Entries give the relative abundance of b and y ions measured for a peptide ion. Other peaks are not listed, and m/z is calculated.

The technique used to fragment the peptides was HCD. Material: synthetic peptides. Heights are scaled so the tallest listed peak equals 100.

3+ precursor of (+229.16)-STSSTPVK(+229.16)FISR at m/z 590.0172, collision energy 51
175.119:100 y1+
262.151:24 y2+
317.202:44 b1+
375.235:12 y3+
418.250:38 b2+
505.282:51 b3+
522.303:17 y4+
538.345:4 y7++
592.314:54 b4+
623.874:6 b8++
693.362:45 b5+
790.414:2 b6+
879.561:3 y5+
889.483:7 b7+
1075.682:8 y7+
1263.762:1 y9+
1350.794:1 y10+

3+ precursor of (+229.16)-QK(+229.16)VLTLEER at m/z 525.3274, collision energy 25
175.119:15 y1+
304.162:50 y2+
358.247:3 b2++
407.781:5 b3++
464.323:6 b4++
514.847:6 b5++
571.389:8 b6++
608.877:3 y8++
635.910:100 b7++
647.336:3 y5+
700.432:25 b8++
760.420:2 y6+
859.488:1 y7+

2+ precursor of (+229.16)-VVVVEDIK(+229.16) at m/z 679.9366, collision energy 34
329.239:100 b1+
376.276:41 y1+
428.307:69 b2+
489.360:99 y2+
527.375:49 b3+
604.387:18 y3+
626.444:21 b4+
733.429:18 y4+
755.486:9 b5+
832.498:20 y5+
870.513:31 b6+
931.566:18 y6+
983.597:5 b7+
1030.635:22 y7+

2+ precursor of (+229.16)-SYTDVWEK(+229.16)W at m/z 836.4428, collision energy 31
317.202:18 b1+
480.266:16 b2+
562.355:43 y2+
581.313:13 b3+
691.398:26 y3+
696.340:100 b4+
734.398:69 b8++
795.409:40 b5+
877.477:41 y4+
976.545:62 y5+
981.488:29 b6+
1091.572:17 y6+
1110.531:38 b7+
1192.620:23 y7+
1355.683:15 y8+

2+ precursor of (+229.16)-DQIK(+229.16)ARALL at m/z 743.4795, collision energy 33
132.102:1 y1+
345.197:29 b1+
472.324:4 y4+
473.256:8 b2+
543.361:7 y5+
571.385:100 y8++
585.872:26 b6++
621.390:14 b7++
677.932:25 b8++
900.619:6 y6+
943.598:3 b4+
1013.703:4 y7+
1141.762:14 y8+

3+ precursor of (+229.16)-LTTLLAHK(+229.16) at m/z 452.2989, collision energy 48
257.171:35 y2++
292.690:3 y3++
343.254:49 b1+
376.276:100 y1+
444.302:59 b2+
513.335:24 y2+
545.350:76 b3+
584.372:10 y3+
658.434:21 b4+
697.456:1 y4+
771.518:3 b5+

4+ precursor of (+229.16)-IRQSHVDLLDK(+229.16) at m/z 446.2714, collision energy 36
284.506:2 b5+++
355.872:27 b7+++
357.727:2 b4++
376.276:28 y1+
426.256:28 b5++
475.790:6 b6++
491.303:45 y2+
533.304:100 b7++
534.816:3 y7++
589.846:7 b8++
604.387:10 y3+
714.446:1 b4+
717.471:1 y4+
851.505:2 b5+

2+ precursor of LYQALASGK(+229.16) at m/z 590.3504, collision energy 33
277.155:10 b2+
376.276:5 y1+
405.213:28 b3+
433.297:35 y2+
452.277:4 y7++
476.250:22 b4+
520.329:75 y3+
589.334:6 b5+
591.366:100 y4+
704.450:36 y5+
775.488:34 y6+
903.546:7 y7+

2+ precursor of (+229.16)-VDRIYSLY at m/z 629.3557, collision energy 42
182.081:74 y1+
295.165:26 y2+
329.239:47 b1+
357.229:11 b4++
438.761:26 b5++
444.266:100 b2+
482.277:63 b6++
538.819:18 b7++
600.367:16 b3+
814.446:97 y6+
876.514:16 b5+
963.546:21 b6+

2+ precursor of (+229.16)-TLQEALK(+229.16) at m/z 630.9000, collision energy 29
331.218:79 b1+
376.276:97 y1+
444.302:78 b2+
489.360:44 y2+
560.397:99 y3+
572.361:55 b3+
689.440:64 y4+
701.403:97 b4+
772.440:59 b5+
817.498:72 y5+
885.524:69 b6+
930.582:100 y6+

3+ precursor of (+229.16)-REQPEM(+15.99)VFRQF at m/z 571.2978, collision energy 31
166.086:67 y1+
258.161:67 b2++
322.190:67 b3++
435.238:100 b5++
508.755:67 b6++
515.314:33 b2+
558.289:100 b7++
597.314:100 y4+
631.824:67 b8++
696.383:100 y5+
709.874:33 b9++
843.418:67 y6+

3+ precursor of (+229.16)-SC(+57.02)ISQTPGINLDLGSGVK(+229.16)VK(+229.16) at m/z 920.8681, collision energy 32
317.202:10 b1+
376.276:32 y1+
416.805:10 y3++
466.339:6 y4++
475.344:19 y2+
477.233:13 b2+
494.850:16 y5++
538.366:10 y6++
566.876:26 y7++
590.317:19 b3+
623.418:100 y8++
677.349:13 b4+
680.932:13 y9++
737.474:13 y10++
794.495:13 y11++
805.408:32 b5+
832.602:16 y3+
851.037:3 y12++
879.548:3 y13++
906.455:100 b6+
928.074:84 y14++
931.670:3 y4+
978.598:23 y15++
988.692:10 y5+
1042.628:6 y16++
1060.529:10 b8+
1075.724:6 y6+
1086.144:13 y17++
1132.745:23 y7+
1143.630:13 b18++
1173.614:10 b9+
1193.164:6 b19++
1245.829:13 y8+
1287.656:3 b10+
1360.856:10 y9+
1515.767:10 b12+

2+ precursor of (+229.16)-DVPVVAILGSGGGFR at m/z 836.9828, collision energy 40
175.119:13 y1+
345.197:100 b1+
436.230:1 y4+
444.266:25 b2+
493.252:3 y5+
541.318:8 b3+
580.284:2 y6+
637.305:7 y7+
640.387:14 b4+
739.455:10 b5+
750.389:7 y8+
810.492:14 b6+
863.473:5 y9+
923.576:3 b7+
934.510:10 y10+
1033.579:8 y11+
1132.647:4 y12+
1229.700:35 y13+
1328.769:13 y14+